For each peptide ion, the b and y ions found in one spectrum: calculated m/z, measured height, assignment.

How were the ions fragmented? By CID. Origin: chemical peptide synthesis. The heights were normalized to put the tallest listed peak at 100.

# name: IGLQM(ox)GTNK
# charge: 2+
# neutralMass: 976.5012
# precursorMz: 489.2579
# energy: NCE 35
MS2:
- 404.205  100 = y7 2+
- 864.424  81 = y8
- 566.260  75 = y5
- 694.319  66 = y6
- 419.225  42 = y4
- 432.716  31 = y8 2+
- 807.403  29 = y7
- 261.156  23 = y2
- 412.255  21 = b4
- 347.663  17 = y6 2+
- 284.197  16 = b3
- 831.403  16 = b8
- 171.113  14 = b2
- 559.291  13 = b5
- 362.203  8 = y3
- 147.113  6 = y1
- 717.360  6 = b7
- 616.312  4 = b6

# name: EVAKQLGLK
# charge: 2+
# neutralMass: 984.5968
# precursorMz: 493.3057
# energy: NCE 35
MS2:
- 757.493  100 = y7
- 428.784  86 = y8 2+
- 379.250  78 = y7 2+
- 558.361  53 = y5
- 686.456  36 = y6
- 317.218  27 = y3
- 430.302  27 = y4
- 839.499  21 = b8
- 343.732  17 = y6 2+
- 229.118  14 = b2
- 147.113  13 = y1
- 428.250  11 = b4
- 260.197  8 = y2
- 300.155  8 = b3
- 669.393  6 = b6
- 363.711  5 = b7 2+
- 726.414  5 = b7
- 420.253  4 = b8 2+
- 335.200  3 = b6 2+
- 556.309  3 = b5
- 856.561  3 = y8
- 214.629  1 = b4 2+
- 215.655  1 = y4 2+
- 278.658  1 = b5 2+
- 279.684  1 = y5 2+

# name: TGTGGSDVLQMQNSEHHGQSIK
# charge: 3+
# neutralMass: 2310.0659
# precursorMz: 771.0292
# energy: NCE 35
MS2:
- 1026.445  100 = b20 2+
- 997.971  48 = y18 2+
- 969.460  30 = y17 2+
- 925.944  26 = y16 2+
- 762.355  22 = y13 2+
- 818.897  22 = y14 2+
- 1077.006  22 = y20 2+
- 868.431  20 = y15 2+
- 698.325  17 = y12 2+
- 568.776  4 = y10 2+
- 669.368  4 = y6
- 1105.516  4 = y21 2+
- 403.717  2 = y7 2+
- 511.754  2 = y9 2+
- 532.309  2 = y5
- 806.427  2 = y7
- 1082.987  2 = b21 2+

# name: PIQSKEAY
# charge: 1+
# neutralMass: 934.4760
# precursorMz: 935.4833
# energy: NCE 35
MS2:
- 754.409  100 = b7
- 554.330  41 = b5
- 683.372  36 = b6
- 597.288  15 = y5
- 339.203  14 = b3
- 426.235  9 = b4
- 510.256  8 = y4
- 725.346  8 = y6

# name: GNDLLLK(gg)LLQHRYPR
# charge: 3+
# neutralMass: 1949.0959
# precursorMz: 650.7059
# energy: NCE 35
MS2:
- 719.425  100 = y10 2+
- 775.968  88 = y11 2+
- 890.023  59 = y13 2+
- 662.883  46 = y9 2+
- 485.272  29 = y7 2+
- 832.510  29 = y12 2+
- 541.815  28 = y8 2+
- 428.730  21 = y6 2+
- 287.099  18 = b3
- 626.351  11 = b6
- 868.489  10 = b7
- 364.701  9 = y5 2+
- 513.267  8 = b5
- 400.183  7 = b4
- 591.336  5 = y4
- 435.235  3 = y3
- 758.441  3 = b12 2+
- 839.973  3 = b13 2+
- 1094.657  3 = b9
- 296.172  2 = y4 2+
- 491.290  2 = b8 2+
- 547.832  2 = b9 2+
- 680.391  2 = b11 2+
- 981.573  2 = b8
- 272.172  1 = y2
- 611.861  1 = b10 2+
- 728.395  1 = y5
- 888.499  1 = b14 2+

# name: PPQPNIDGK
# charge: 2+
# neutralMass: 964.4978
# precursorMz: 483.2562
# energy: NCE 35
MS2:
- 762.378  100 = b7
- 204.134  41 = y2
- 434.730  41 = y8 2+
- 643.341  23 = y6
- 323.171  8 = b3
- 868.452  8 = y8
- 647.351  7 = b6
- 319.161  6 = y3
- 819.400  3 = b8
- 195.113  2 = b2
- 534.267  2 = b5
- 771.400  2 = y7
- 432.245  1 = y4

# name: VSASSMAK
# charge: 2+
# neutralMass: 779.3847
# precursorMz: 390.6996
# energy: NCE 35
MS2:
- 594.292  100 = y6
- 681.324  40 = y7
- 187.108  31 = b2
- 523.254  18 = y5
- 436.222  5 = y4
- 147.113  2 = y1
- 258.145  2 = b3
- 297.649  2 = y6 2+
- 345.177  2 = b4
- 218.150  1 = y2
- 341.165  1 = y7 2+
- 349.190  1 = y3

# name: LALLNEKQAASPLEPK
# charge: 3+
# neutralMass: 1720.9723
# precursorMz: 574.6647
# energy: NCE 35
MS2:
- 769.433  100 = y14 2+
- 525.340  64 = b5
- 712.891  63 = y13 2+
- 670.377  50 = y6
- 741.414  43 = y7
- 583.345  40 = y5
- 656.349  32 = y12 2+
- 526.809  31 = b10 2+
- 812.451  25 = y8
- 298.213  21 = b3
- 739.914  21 = b14 2+
- 491.290  18 = b9 2+
- 244.166  17 = y2
- 455.771  16 = b8 2+
- 804.951  16 = y15 2+
- 185.128  14 = b2
- 411.297  13 = b4
- 470.759  12 = y9 2+
- 292.176  11 = y5 2+
- 534.806  9 = y10 2+
- 335.692  8 = y6 2+
- 371.211  8 = y7 2+
- 486.292  6 = y4
- 782.477  6 = b7
- 675.393  5 = b13 2+
- 1052.610  5 = b10
- 373.208  4 = y3
- 406.729  4 = y8 2+
- 910.536  4 = b8
- 391.742  3 = b7 2+
- 618.851  3 = b12 2+
- 654.382  3 = b6
- 788.441  3 = b15 2+
- 940.510  3 = y9
- 1139.642  3 = b11
- 599.327  2 = y11 2+
- 981.573  2 = b9

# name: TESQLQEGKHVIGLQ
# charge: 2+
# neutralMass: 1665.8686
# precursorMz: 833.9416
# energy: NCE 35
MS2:
- 760.907  100 = b14 2+
- 675.854  63 = b12 2+
- 704.365  45 = b13 2+
- 816.373  43 = b7
- 1237.617  42 = b11
- 718.896  39 = y13 2+
- 1350.701  30 = b12
- 619.312  27 = b11 2+
- 666.393  22 = y6
- 851.510  22 = y8
- 980.552  21 = y9
- 430.266  19 = y4
- 1108.611  10 = y10
- 1221.695  10 = y11
- 559.272  9 = b5
- 569.778  9 = b10 2+
- 687.331  9 = b6
- 1001.490  7 = b9
- 317.182  6 = y3
- 611.351  5 = y11 2+
- 794.488  5 = y7
- 1407.723  5 = b13
- 446.188  4 = b4
- 260.160  3 = y2
- 529.334  3 = y5
- 318.130  2 = b3
- 501.249  2 = b9 2+
- 783.418  2 = y14 2+
- 873.395  2 = b8
- 1520.807  2 = b14
- 1138.549  1 = b10
- 1436.786  1 = y13

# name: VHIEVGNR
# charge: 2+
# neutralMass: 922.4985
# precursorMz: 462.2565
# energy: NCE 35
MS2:
- 687.378  100 = y6
- 237.135  61 = b2
- 412.722  55 = y7 2+
- 574.294  40 = y5
- 350.219  29 = b3
- 445.252  21 = y4
- 346.183  9 = y3
- 578.330  6 = b5
- 479.261  5 = b4
- 375.201  3 = b7 2+
- 175.119  2 = y1
- 749.394  2 = b7